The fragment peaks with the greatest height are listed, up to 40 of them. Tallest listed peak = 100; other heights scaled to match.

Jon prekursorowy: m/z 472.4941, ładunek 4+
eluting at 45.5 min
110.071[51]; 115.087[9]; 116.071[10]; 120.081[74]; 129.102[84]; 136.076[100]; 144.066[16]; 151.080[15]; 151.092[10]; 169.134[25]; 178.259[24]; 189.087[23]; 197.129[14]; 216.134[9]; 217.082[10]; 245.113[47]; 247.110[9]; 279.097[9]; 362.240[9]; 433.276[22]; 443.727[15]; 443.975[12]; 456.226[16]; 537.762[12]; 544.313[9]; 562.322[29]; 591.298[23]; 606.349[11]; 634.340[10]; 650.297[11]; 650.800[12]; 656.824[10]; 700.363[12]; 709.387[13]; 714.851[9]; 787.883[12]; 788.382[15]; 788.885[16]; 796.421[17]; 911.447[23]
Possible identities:
#1 DTQKINLYDSFEASKK (0.99)
PTMs: none
Elemental formula: C83H131N21O29
Calculated mass: 1885.9422 Da
Mass error: +2.7 ppm
Explained intensity: 55%
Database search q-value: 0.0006
Species: Homo sapiens
Observed mass: 1885.947 Da
Peak labels:
110.071[51] ?; 115.087[9] ?; 116.071[10] ?; 120.081[74] immonium F; 129.102[84] y1-H2O; 136.076[100] immonium Y; 144.066[16] ?; 151.080[15] ?; 151.092[10] ?; 169.134[25] ?; 178.259[24] ?; 189.087[23] a2; 197.129[14] ?; 216.134[9] internal SK; 217.082[10] b2; 245.113[47] ?; 247.110[9] ?; 279.097[9] internal YD; 362.240[9] y3; 433.276[22] y4; 443.727[15] ?; 443.975[12] ?; 456.226[16] y8^2+; 537.762[12] y9^2+; 544.313[9] y5-H2O; 562.322[29] y5; 591.298[23] ?; 606.349[11] ?; 634.340[10] ?; 650.297[11] ?; 650.800[12] ?; 656.824[10] ?; 700.363[12] b6; 709.387[13] y6; 714.851[9] ?; 787.883[12] ?; 788.382[15] ?; 788.885[16] ?; 796.421[17] y7; 911.447[23] y8

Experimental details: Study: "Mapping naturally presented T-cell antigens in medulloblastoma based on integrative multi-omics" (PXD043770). Source species: Homo sapiens. Tissue lysed in CHAPS buffer; HLA-I (W6/32) and HLA-II (Tü39/L243) immunoaffinity purification, TFA elution, ultrafiltration; some ZipTip C18 desalted, others direct injection; label-free DDA on Orbitrap Fusion Lumos. Conditions of this sample: material: brain tumor tissue; clinical group: medulloblastoma; extract: HLA class II immunoprecipitation (Tü39 and L243). Digestion: none; peptides measured without protease treatment. Acquired on Orbitrap Fusion Lumos with HCD.